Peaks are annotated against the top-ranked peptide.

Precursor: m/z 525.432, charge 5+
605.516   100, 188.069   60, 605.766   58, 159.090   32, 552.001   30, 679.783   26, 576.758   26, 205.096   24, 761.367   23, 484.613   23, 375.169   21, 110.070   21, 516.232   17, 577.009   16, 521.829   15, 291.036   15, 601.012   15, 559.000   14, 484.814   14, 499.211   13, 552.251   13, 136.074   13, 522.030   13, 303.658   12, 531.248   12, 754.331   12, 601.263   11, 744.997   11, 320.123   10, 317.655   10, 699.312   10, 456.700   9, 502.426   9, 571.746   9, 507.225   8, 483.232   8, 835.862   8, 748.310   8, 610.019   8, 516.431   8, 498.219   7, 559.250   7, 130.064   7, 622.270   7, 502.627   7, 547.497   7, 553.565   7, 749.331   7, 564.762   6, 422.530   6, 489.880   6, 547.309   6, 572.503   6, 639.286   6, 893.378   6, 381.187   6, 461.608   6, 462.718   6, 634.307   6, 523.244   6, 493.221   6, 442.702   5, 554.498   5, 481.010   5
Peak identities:
- 110.070: immonium H
- 136.074: immonium Y
- 159.090: immonium W
- 205.096: y1
- 317.655: b5^2
- 320.123: y2
- 375.169: b6^2
- 422.530: y10^3
- 456.700: b7^2
- 483.232: y8^2
- 498.219: b8-H2O^2
- 499.211: b12^3
- 502.426: y20^5
- 502.627: y20^5 iso1
- 507.225: b8^2
- 521.829: parent-H2O^5
- 522.030: parent-NH3^5
- 553.565: b13^3
- 564.762: y9^2
- 571.746: b9^2
- 622.270: b10^2
- 634.307: b5
- 679.783: b11^2
- 699.312: b17^3
- 744.997: b18^3
- 748.310: b12^2
- 749.331: b6
Leading candidate: DQRPHDYTETDHYPRPSHADW (0.99)
Mods: none; Explained intensity: 35%; Backbone bonds with an ion: 14 of 20; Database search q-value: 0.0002; Observed mass: 2622.124 Da; Specificity: one end was not made by the enzyme; Order not fixed by the main ion series: Q2-H5, P14-S17

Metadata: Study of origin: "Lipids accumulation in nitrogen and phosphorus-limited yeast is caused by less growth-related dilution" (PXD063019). Species listed for the study: Yarrowia lipolytica and Rhodotorula toruloides. Sample conditions: strain: IFO0880; material: cells; method: label-free data-dependent acquisition, Orbitrap Fusion Lumos. Protein digestion was performed with trypsin. Fragmentation = HCD.